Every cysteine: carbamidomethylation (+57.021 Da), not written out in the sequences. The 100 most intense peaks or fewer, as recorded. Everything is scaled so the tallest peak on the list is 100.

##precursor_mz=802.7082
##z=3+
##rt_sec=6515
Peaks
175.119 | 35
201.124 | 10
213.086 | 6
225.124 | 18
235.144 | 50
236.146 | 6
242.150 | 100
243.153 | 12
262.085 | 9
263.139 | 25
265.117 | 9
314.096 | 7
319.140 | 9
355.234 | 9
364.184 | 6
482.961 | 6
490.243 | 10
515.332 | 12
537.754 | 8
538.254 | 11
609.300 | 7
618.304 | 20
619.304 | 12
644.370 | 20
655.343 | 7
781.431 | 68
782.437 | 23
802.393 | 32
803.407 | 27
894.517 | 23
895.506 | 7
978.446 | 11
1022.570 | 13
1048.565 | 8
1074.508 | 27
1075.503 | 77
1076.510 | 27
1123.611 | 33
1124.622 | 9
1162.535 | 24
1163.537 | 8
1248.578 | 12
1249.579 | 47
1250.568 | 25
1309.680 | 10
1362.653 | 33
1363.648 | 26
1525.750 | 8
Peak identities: 175.119: y1 +R | 515.332: y4 +NII | 644.370: y5 +E | 781.431: y6 +H | 894.517: y7 +I | 1022.570: y8 +Q | 1123.611: y9 +T | 1309.680: y10 +W | 655.343: y10 2+ | 1525.750: y12 +SE | 263.139: b2 +VY | 364.184: b3 +T | 235.144: a2 | 236.146: a2 13C | 782.437: y6 13C | 1124.622: y9 13C
Assignment: VYTCNNESEWTQIHENIIR
Est. probability: 99%
Modified residues: only the fixed ones | Chemical formula: C103H156N30O35S | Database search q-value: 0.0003 | Protein match: Dedicator of cytokinesis protein 3 (Dock3, Q8CIQ7) | Protein positions: 344-362

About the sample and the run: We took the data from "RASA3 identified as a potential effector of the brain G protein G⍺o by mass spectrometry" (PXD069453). Sample organism: Mus musculus. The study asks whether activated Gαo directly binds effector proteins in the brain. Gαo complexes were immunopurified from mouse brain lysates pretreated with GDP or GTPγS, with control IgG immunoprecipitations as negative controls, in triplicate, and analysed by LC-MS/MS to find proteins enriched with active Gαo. Recorded for this sample: material: whole brain lysate immunoprecipitate; treatment: anti-Gαo IP, GDP; dose: 100 µM nucleotide; extract: gel plug in-gel tryptic digest. Peptides were generated by digestion with trypsin. Instrument of acquisition: Q Exactive Plus.